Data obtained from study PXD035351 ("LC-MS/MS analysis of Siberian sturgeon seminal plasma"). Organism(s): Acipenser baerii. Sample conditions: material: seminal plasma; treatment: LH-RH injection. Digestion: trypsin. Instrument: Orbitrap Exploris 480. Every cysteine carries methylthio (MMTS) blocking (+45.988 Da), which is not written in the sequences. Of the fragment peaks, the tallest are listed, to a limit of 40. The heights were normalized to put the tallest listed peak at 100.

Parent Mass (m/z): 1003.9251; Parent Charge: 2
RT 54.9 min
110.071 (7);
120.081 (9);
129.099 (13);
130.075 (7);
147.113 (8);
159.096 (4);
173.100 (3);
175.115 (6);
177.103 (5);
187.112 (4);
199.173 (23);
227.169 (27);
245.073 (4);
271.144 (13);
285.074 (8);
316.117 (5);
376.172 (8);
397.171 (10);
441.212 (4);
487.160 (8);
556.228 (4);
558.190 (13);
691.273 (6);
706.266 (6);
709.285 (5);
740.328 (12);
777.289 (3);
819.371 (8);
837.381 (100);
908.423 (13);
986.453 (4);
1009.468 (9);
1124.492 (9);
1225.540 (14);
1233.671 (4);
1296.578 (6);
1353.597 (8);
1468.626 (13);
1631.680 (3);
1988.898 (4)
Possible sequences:
1) LLCYN[Deamidated]GATDTAPPSDYMK: firm, 99%
Molecular formula: C86H131N19O30S3
Theoretical neutral mass: 2005.8471 Da
Explained intensity: 55%
Source protein: Transferrin-like domain-containing protein (EOD39_7237, A0A662YXR3)
Neutral mass: 2005.836 Da
Peak assignments: 147.11 -> y1, 376.17 -> b3, 397.17 -> internal PPSD, 441.21 -> y3, 691.27 -> internal PPSDYM, 740.33 -> y6, 819.37 -> y7-H2O, 837.38 -> y7, 908.42 -> y8, 1009.47 -> y9, 1124.49 -> y10, 1225.54 -> y11, 1296.58 -> y12, 1353.60 -> y13, 1468.63 -> y14, 1631.68 -> y15